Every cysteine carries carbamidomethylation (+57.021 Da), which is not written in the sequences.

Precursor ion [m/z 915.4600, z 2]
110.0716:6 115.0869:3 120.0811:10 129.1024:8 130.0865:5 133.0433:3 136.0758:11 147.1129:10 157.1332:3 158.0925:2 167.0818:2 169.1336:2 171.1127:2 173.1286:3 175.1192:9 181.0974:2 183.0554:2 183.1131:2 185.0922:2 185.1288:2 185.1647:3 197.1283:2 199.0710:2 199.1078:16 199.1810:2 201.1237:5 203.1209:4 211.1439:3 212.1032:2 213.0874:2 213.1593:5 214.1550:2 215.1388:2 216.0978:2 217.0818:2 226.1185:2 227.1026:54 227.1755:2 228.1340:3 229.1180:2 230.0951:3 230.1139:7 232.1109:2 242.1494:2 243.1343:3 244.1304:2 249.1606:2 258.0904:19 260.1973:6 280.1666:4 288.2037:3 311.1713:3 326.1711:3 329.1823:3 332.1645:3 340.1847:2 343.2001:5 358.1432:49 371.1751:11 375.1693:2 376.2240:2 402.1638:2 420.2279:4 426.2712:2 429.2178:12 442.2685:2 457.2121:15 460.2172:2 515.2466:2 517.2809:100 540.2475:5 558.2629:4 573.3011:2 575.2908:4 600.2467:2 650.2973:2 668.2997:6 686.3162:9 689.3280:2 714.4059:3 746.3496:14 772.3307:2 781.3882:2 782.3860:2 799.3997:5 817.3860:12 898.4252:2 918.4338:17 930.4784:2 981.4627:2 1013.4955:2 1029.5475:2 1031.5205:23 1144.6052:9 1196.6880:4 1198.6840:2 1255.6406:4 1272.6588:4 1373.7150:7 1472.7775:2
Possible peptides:
- PEMVTQILTAGGDPCIK (0.99)
Mods: only the fixed ones; Calculated mass: 1828.9063 Da; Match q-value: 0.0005; Observed mass: 1828.905 Da
Identified fragments: 517.28 [y4], 227.10 [b2], 358.14 [b3], 1031.52 [y10], 258.09 [int(PC)], 918.43 [y9], 199.11 [a2], 457.21 [b4], 746.35 [y7], 817.39 [y8], 429.22 [a4], 371.18 [int(PCI)], 147.11 [y1], 686.32 [b6], 1144.61 [y11], 129.10 [y1-H2O], 1373.72 [y13], 230.11 [int(TQ)], 260.20 [y2], 540.25 [b5-H2O], 201.12 [int(VT)], 799.40 [b7], 343.20 [int(TQI)], 130.09 [y1-NH3], 1272.66 [y12], 1255.64 [y12-NH3], 420.23 [y3], 558.26 [b5], 311.17 [int(VTQ-H2O)], 329.18 [int(VTQ)], 133.04 [Imm-C(cam)], 173.13 [int(VT-CO)], 230.10 [int(PC-CO)], 332.16 [int(MVT)], 199.18 [int(IL-CO)], 1472.78 [y14], 197.13 [int(LT-H2O)], 212.10 [int(TQ-H2O)], 227.18 [int(IL)], 183.11 [int(VT-H2O)], 689.33 [y6], 185.09 [int(DP-CO)], 215.14 [int(LT)], 213.09 [int(DP)], 214.16 [int(QI-CO)], 781.39 [b7-H2O], 242.15 [int(QI)], 442.27 [int(VTQI)]

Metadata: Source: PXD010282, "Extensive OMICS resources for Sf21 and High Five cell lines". The study covers Spodoptera frugiperda and Trichoplusia ni. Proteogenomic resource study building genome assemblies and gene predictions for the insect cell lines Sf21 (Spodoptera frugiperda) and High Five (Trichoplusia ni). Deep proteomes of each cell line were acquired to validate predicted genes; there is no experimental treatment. Cell pellets lysed by sonication in RapiGest, reduced/alkylated, TCA precipitated, LysC/trypsin digested, HLB desalted, offline high-pH RP fractionation into 10 pooled fractions; nanoLC-MS/MS DDA HCD on Orbitrap Fusion Lumos. Digestion protease: trypsin. Processing: isotope clusters collapsed and converted to charge 1; other peaks left as measured.